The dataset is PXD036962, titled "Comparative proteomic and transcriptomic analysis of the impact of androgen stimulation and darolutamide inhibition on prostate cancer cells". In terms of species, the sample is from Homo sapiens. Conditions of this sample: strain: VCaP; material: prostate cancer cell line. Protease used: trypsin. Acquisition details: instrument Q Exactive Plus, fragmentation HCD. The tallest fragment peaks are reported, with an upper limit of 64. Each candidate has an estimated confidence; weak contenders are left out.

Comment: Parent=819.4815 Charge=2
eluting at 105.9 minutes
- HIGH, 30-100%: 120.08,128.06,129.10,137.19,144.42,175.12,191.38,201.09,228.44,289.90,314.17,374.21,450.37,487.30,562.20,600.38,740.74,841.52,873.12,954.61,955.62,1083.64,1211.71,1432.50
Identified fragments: y1 at 175.12 | y3 at 374.21 | y4 at 487.30 | y5 at 600.38 | y7 at 841.52 | y8 at 954.61 | y9 at 1083.64 | y10 at 1211.71 | b2 at 201.09 | b3 at 314.17
Possible sequences:
#1 EALLQELQLIIAQR, 99%
Formula: C73H128N20O22
Error: -1.7 ppm
Cleavages seen: 10 of 13
Protein: Protein WWC3 (WWC3, Q9ULE0)